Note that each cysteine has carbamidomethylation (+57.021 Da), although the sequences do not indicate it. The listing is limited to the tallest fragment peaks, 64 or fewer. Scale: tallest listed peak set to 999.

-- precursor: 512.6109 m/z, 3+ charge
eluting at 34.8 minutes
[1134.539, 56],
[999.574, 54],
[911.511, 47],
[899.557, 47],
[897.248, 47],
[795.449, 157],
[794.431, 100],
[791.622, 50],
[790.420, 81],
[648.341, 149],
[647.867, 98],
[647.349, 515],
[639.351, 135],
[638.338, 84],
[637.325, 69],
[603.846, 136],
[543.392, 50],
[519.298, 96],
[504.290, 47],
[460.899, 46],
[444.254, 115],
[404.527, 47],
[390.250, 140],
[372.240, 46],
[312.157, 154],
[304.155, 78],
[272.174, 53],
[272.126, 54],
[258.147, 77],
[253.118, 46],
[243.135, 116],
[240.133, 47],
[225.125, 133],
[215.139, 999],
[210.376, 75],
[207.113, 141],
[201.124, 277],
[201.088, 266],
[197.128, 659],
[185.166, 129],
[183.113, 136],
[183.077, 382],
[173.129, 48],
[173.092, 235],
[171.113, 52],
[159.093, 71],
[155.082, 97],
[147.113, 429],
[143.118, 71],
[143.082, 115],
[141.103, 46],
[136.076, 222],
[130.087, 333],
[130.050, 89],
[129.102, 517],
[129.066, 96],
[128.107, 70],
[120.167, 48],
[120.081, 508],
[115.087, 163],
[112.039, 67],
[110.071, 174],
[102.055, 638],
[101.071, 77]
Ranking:
  ELSFIRAAEESRK	near certain
Molecular formula: C66H110N20O22
Theoretical neutral mass: 1534.8104 Da
Explained intensity: 64%
Backbone bonds with an ion: 7 of 12
Protein match: Serpin B9 (SERPINB9, P50453)
Organism: Homo sapiens
Assignments: a_1 at 102.055 | int AA-CO at 115.087 | Imm-F at 120.081 | y_1-H2O at 129.102 | y_1-NH3 at 130.087 | int AA at 143.082 | y_1 at 147.113 | int AE-CO at 173.092 | int LS-CO at 173.129 | int AE-H2O at 183.077 | int AE at 201.088 | int LS at 201.124 | a_2 at 215.139 | b_2-H2O at 225.125 | b_2 at 243.135 | int AAE at 272.126 | b_3-H2O at 312.157 | y_3-H2O at 372.240 | y_3 at 390.250 | y_4 at 519.298 | y_10²⁺ at 603.846 | y_11-H2O²⁺ at 638.338 | y_11²⁺ at 647.349 | y_5 at 648.341 | y_7 at 790.420

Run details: Organism(s): Homo sapiens. Cleavage enzyme: trypsin. The peptide ions were fragmented by HCD.